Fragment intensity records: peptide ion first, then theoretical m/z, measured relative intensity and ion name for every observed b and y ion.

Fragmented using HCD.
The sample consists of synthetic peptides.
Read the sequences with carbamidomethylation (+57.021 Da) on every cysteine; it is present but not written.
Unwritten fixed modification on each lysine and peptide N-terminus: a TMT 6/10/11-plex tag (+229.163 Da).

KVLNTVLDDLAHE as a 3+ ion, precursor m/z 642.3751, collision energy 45
BEGIN PEAKS
    148.060 / 1% (y1)
    285.119 / 67% (y2)
    294.218 / 15% (b1^2)
    343.752 / 21% (b2^2)
    356.156 / 7% (y3)
    400.294 / 20% (b3^2)
    457.315 / 58% (b4^2)
    469.241 / 2% (y4)
    507.839 / 100% (b5^2)
    557.373 / 52% (b6^2)
    587.428 / 11% (b1)
    613.915 / 14% (b7^2)
    671.429 / 25% (b8^2)
    686.497 / 8% (b2)
    728.942 / 51% (b9^2)
    785.484 / 2% (b10^2)
    799.581 / 2% (b3)
    913.624 / 7% (b4)
    1014.671 / 6% (b5)
    1113.740 / 2% (b6)
END PEAKS

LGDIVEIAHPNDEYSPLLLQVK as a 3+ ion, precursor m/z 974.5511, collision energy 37
BEGIN PEAKS
    343.254 / 12% (b1)
    376.276 / 50% (y1)
    400.276 / 4% (b2)
    475.344 / 30% (y2)
    515.303 / 48% (b3)
    520.357 / 2% (y7^2)
    589.343 / 13% (b9^2)
    603.403 / 37% (y3)
    628.387 / 29% (b4)
    694.890 / 7% (b11^2)
    716.487 / 41% (y4)
    727.455 / 28% (b5)
    752.404 / 23% (b12^2)
    816.925 / 22% (b13^2)
    829.571 / 24% (y5)
    856.498 / 100% (b6)
    872.988 / 4% (y13^2)
    898.457 / 13% (b14^2)
    941.973 / 14% (b15^2)
    942.655 / 5% (y6)
    969.582 / 53% (b7)
    990.499 / 4% (b16^2)
    1039.708 / 54% (y7)
    1040.619 / 99% (b8)
    1047.041 / 10% (b17^2)
    1103.583 / 5% (b18^2)
    1126.740 / 25% (y8)
    1177.678 / 26% (b9)
    1204.175 / 2% (y19^2)
    1289.803 / 9% (y9)
    1418.846 / 6% (y10)
    1533.873 / 3% (y11)
    1647.916 / 3% (y12)
    1744.968 / 11% (y13)
END PEAKS

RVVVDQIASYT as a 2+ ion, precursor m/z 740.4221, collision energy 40
BEGIN PEAKS
    120.066 / 2% (y1)
    283.129 / 7% (y2)
    386.271 / 4% (b1)
    399.755 / 100% (b5^2)
    463.785 / 64% (b6^2)
    485.340 / 2% (b2)
    520.327 / 20% (b7^2)
    555.845 / 14% (b8^2)
    584.408 / 2% (b3)
    599.361 / 4% (b9^2)
    683.477 / 2% (b4)
    798.503 / 27% (b5)
    926.562 / 19% (b6)
    1039.646 / 3% (b7)
    1110.683 / 2% (b8)
    1197.715 / 2% (b9)
END PEAKS

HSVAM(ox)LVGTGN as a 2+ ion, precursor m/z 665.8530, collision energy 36
BEGIN PEAKS
    133.061 / 8% (y1)
    190.082 / 10% (y2)
    291.130 / 4% (y3)
    348.151 / 4% (y4)
    367.229 / 5% (b1)
    386.205 / 100% (b5^2)
    442.747 / 19% (b6^2)
    447.220 / 2% (y5)
    454.261 / 5% (b2)
    492.281 / 1% (b7^2)
    520.792 / 1% (b8^2)
    553.330 / 9% (b3)
    624.367 / 17% (b4)
    771.402 / 18% (b5)
    884.486 / 10% (b6)
    983.555 / 4% (b7)
END PEAKS

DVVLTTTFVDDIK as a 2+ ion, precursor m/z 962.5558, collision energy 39
BEGIN PEAKS
    345.197 / 78% (b1)
    376.276 / 99% (y1)
    444.266 / 94% (b2)
    489.360 / 89% (y2)
    543.334 / 100% (b3)
    604.387 / 45% (y3)
    656.418 / 61% (b4)
    719.414 / 25% (y4)
    757.466 / 22% (b5)
    818.482 / 10% (y5)
    1066.598 / 13% (y7)
    1167.646 / 9% (y8)
    1268.694 / 19% (y9)
    1320.725 / 10% (b10)
    1381.778 / 10% (y10)
END PEAKS

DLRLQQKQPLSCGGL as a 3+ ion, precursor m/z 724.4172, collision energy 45
BEGIN PEAKS
    132.102 / 43% (y1)
    189.123 / 21% (y2)
    246.145 / 4% (y3)
    307.695 / 16% (b3^2)
    345.197 / 100% (b1)
    364.237 / 3% (b4^2)
    406.175 / 8% (y4)
    428.266 / 5% (b5^2)
    458.281 / 18% (b2)
    492.295 / 5% (b6^2)
    493.208 / 3% (y5)
    614.382 / 15% (b3)
    670.924 / 8% (b7^2)
    703.344 / 3% (y7)
    727.466 / 7% (b4)
    734.954 / 5% (b8^2)
    783.480 / 3% (b9^2)
    855.525 / 8% (b5)
    983.584 / 11% (b6)
END PEAKS

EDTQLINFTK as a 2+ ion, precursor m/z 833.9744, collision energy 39
BEGIN PEAKS
    359.213 / 30% (b1)
    376.276 / 57% (y1)
    474.240 / 92% (b2)
    477.323 / 48% (y2)
    575.287 / 30% (b3)
    624.392 / 35% (y3)
    703.346 / 100% (b4)
    738.435 / 71% (y4)
    816.430 / 97% (b5)
    851.519 / 38% (y5)
    929.514 / 51% (b6)
    964.603 / 17% (y6)
    1043.557 / 32% (b7)
    1092.661 / 8% (y7)
    1190.625 / 13% (b8)
    1193.709 / 21% (y8)
    1291.673 / 8% (b9)
    1308.736 / 8% (y9)
END PEAKS